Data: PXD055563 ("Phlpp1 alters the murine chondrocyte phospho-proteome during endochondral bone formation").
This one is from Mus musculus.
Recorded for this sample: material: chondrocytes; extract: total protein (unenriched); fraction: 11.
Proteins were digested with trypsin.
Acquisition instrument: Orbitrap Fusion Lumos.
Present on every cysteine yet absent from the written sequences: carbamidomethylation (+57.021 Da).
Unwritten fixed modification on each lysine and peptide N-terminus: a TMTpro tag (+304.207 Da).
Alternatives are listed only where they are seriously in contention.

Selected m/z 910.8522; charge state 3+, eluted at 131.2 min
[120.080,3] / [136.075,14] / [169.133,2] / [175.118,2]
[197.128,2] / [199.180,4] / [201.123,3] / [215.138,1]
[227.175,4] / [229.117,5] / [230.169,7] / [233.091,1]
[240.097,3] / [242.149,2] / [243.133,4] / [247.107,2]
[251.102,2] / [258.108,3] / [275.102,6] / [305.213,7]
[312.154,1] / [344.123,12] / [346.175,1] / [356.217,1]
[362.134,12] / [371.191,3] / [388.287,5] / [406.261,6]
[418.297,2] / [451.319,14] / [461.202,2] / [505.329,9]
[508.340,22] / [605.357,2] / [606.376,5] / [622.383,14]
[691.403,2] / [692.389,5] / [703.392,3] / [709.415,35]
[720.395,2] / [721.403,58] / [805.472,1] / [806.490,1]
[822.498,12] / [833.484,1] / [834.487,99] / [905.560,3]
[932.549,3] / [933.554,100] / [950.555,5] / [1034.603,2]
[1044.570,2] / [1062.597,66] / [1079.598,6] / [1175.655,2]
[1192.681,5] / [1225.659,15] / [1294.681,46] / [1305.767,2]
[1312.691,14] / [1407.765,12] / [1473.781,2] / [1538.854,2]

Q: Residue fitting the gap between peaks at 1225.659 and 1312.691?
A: The spacing of 87.032 matches serine (S), whose residue mass is 87.032.

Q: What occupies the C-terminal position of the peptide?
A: Lysine (K)

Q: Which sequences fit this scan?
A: TVTDLVEYSIIIEQLSNGK
Assignment confidence: 0.99

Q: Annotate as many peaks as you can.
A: y1 = 451.319; y2 = 508.340; y3 = 622.383; y4 = 709.415; y5 = 822.498; y6 = 950.555; y7 = 1079.598; y8 = 1192.681; y9 = 1305.767; b1 = 406.261; b2 = 505.329; b3 = 606.376; b4 = 721.403; b5 = 834.487; b6 = 933.554; b7 = 1062.597; b8 = 1225.659; b9 = 1312.691; b11 = 1538.854; y3-17 = 605.357; y4-18 = 691.403; y4-17 = 692.389; y5-17 = 805.472; y6-18 = 932.549; y8-17 = 1175.655; b4-18 = 703.392; b9-18 = 1294.681; b10-18 = 1407.765; a5 = 806.490; a6 = 905.560; a7 = 1034.603; int(II-28) = 199.180; int(VT) = 201.123; int(IE-28) = 215.138; int(II) = 227.175; int(DL) = 229.117; int(YS-18) = 233.091; int(EQ-18) = 240.097; int(QL) = 242.149; int(IE) = 243.133; int(YS) = 251.102; int(EQ) = 258.108; int(IIE) = 356.217; int(IEQ) = 371.191; imm. Y = 136.075; cleaved tag = 305.213

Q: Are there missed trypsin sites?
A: None.